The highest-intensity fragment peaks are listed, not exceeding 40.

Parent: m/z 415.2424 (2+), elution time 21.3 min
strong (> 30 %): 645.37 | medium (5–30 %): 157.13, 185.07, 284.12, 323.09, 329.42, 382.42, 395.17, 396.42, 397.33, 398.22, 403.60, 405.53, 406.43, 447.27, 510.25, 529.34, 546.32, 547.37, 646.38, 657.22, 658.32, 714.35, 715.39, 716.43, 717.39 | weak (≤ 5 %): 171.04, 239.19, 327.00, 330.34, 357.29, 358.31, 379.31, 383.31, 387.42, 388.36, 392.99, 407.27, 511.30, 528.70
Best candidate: IAVVNGEK
Match confidence: 98%
Modifications: none
Molecular formula: C36H64N10O12
Monoisotopic mass: 828.4705 Da
Error: -0.3 ppm
Explained intensity: 58%
Bonds covered: 4 of 7
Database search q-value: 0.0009
Neutral mass: 828.470 Da
Order taken from the database: N5-K8
Ions assigned: y4 447.27, y5 546.32, y6 645.37, y7 716.43, b2 185.07, b3 284.12, b4 383.31, y5-NH3 529.34, a2 157.13, parent-H2O^2 406.43, y5 iso1 547.37, y6 iso1 646.38, y7 iso1 717.39

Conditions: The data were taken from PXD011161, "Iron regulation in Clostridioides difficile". Derived from Clostridioides difficile 050-P50-2011. Conditions of this sample: material: cells (cytoplasmic proteome); genotype: wild type; treatment: low iron; dose: 0.2 µM iron; time: exponential growth phase; medium: Clostridium difficile minimal medium (CDMM). Enzyme: trypsin. Instrument used: LTQ Orbitrap Elite. Fragmentation used: CID. Fragment masses are of low resolution, good to about 0.5 m/z.